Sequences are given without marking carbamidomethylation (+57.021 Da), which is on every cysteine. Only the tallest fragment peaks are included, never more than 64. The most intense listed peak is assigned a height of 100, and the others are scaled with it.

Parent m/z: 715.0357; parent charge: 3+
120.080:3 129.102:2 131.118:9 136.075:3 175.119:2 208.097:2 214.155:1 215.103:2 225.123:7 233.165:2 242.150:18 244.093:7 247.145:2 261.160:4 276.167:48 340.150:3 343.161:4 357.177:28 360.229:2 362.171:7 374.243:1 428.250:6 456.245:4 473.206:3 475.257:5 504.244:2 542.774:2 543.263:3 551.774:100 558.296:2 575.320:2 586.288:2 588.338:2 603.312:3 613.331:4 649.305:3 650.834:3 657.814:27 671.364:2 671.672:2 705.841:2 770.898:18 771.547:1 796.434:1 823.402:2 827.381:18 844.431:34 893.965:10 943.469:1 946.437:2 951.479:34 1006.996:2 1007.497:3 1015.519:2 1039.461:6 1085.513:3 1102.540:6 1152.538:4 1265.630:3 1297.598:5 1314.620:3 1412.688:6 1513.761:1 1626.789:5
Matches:
1. LQDVFLLPDPSGQWRDTR (99%)
Elemental formula: C96H147N27O29 | Error: -0.2 ppm | Bonds covered: 8 of 17 | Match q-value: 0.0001 | Organism: Homo sapiens | Precursor neutral mass: 2142.085 Da | Residues the ladder does not order: L1-Q2, P8-D9, P10-D16
What each peak is: 120.080: imm F, 175.119: y1, 214.155: a2, 215.103: int(DV), 225.123: b2-NH3, 233.165: int(FL-CO), 242.150: b2, 244.093: int(QD), 247.145: int(VF), 261.160: int(FL), 276.167: y2, 340.150: b3-NH3, 343.161: int(QDV), 357.177: b3, 360.229: int(VFL), 362.171: int(DVF), 374.243: int(FLL), 428.250: a4, 456.245: b4, 475.257: int(DVFL), 543.263: y9-NH3++, 551.774: y9++, 575.320: a5, 586.288: b5-NH3, 603.312: b5, 649.305: y11-NH3++, 657.814: y11++, 705.841: y12-NH3++, 770.898: y13++, 844.431: y14++, 893.965: y15++, 951.479: y16++, 1006.996: y17-NH3++, 1007.497: y17-NH3++ M+1, 1085.513: y9-NH3, 1102.540: y9, 1297.598: y11-NH3, 1314.620: y11

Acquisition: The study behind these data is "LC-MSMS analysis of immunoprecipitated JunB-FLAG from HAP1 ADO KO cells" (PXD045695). The sample originates from Homo sapiens. Flag-Trap immunoprecipitation of JUNB-FLAG, on-bead reduction (DTT), alkylation (chloroacetamide), overnight Arg-C digestion, C18 desalting; nanoLC (Ultimate 3000, EASY-spray) coupled to Orbitrap Eclipse, label-free DDA. These are HCD spectra acquired on Orbitrap Eclipse.